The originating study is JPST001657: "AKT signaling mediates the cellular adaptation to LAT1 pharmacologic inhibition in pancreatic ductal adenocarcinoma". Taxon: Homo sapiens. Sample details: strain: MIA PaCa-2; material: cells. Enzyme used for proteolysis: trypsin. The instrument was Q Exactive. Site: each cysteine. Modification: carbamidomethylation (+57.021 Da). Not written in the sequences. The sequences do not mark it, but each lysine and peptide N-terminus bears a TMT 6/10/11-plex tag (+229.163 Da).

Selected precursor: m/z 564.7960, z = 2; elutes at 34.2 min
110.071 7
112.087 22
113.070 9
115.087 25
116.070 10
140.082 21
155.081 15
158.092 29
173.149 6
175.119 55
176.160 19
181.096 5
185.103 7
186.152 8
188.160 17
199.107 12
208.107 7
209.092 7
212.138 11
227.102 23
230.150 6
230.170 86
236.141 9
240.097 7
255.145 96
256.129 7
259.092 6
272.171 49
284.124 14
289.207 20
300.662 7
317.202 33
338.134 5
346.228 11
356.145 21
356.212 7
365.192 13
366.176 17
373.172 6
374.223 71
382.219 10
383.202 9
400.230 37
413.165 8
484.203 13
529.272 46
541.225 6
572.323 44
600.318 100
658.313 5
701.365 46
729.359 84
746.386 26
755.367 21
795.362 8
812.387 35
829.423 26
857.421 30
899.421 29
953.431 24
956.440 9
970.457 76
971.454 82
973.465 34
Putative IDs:
1) SGPEEQPR [almost certain, 99%]
Bonds covered: 7 of 7; Protein's organism: Homo sapiens; Residues the ladder does not order: none
Peak assignments:
600.318,b4
255.145,y2-NH3
230.170,whole tag
729.359,b5
374.223,b2
175.119,y1
272.171,y2
529.272,y4
701.365,a5
572.323,a4
400.230,y3
812.387,y7
317.202,b1
857.421,b6
158.092,y1-NH3
829.423,a6
227.102,int PE
112.087,immonium R-NH3
356.145,int PEE
755.367,y6
289.207,a1
155.081,int GP
284.124,int GPE
484.203,int PEEQ
199.107,int PE-CO
346.228,a2
382.219,y3-H2O
383.202,y3-NH3
413.165,int GPEE
795.362,y7-NH3
356.212,b2-H2O
209.092,int PE-H2O
259.092,int EE
338.134,int PEE-H2O
658.313,y5